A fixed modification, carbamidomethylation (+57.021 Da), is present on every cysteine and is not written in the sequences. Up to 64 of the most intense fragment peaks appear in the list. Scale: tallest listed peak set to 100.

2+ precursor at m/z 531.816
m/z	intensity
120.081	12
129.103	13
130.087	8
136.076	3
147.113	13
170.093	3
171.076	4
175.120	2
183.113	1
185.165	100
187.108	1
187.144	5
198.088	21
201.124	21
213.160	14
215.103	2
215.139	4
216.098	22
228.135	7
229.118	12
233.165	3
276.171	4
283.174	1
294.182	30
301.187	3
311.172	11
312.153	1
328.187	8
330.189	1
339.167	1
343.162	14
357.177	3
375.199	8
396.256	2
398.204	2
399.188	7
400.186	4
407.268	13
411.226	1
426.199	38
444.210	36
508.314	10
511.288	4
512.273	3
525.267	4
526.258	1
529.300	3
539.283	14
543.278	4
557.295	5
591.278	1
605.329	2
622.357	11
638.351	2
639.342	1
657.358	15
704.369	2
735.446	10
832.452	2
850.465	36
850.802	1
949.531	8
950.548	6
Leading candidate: IVDINTLFK
Probability: 0.99
Molecular formula: C50H83N11O14
Calculated monoisotopic mass: 1061.6121 Da
Bond coverage: 8 of 8
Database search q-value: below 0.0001
Precursor neutral mass: 1061.617 Da
Order not fixed by the main ion series: none
Ion assignments:
120.081	12	imm F
129.103	13	y1-H2O
130.087	8	y1-NH3
136.076	3	?
147.113	13	y1
170.093	3	?
171.076	4	?
175.120	2	?
183.113	1	?
185.165	100	a2
187.108	1	int VD-CO
187.144	5	int TL-CO
198.088	21	int NT-H2O
201.124	21	int DI-CO
213.160	14	b2
215.103	2	int VD
215.139	4	int TL
216.098	22	int NT
228.135	7	int IN
229.118	12	int DI
233.165	3	?
276.171	4	y2-H2O
283.174	1	?
294.182	30	y2
301.187	3	?
311.172	11	?
312.153	1	?
328.187	8	b3
330.189	1	?
339.167	1	?
343.162	14	int DIN
357.177	3	?
375.199	8	?
396.256	2	?
398.204	2	?
399.188	7	?
400.186	4	?
407.268	13	y3
411.226	1	?
426.199	38	?
444.210	36	int DINT
508.314	10	y4
511.288	4	?
512.273	3	?
525.267	4	?
526.258	1	?
529.300	3	?
539.283	14	?
543.278	4	?
557.295	5	?
591.278	1	?
605.329	2	y5-NH3
622.357	11	y5
638.351	2	b6-H2O
639.342	1	b6-NH3
657.358	15	?
704.369	2	?
735.446	10	y6
832.452	2	y7-H2O
850.465	36	y7
850.802	1	?
949.531	8	y8
950.548	6	?

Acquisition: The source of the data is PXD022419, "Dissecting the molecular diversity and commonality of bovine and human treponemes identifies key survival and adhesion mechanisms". Peptides were generated by digestion with trypsin. The instrument in this experiment was Q Exactive.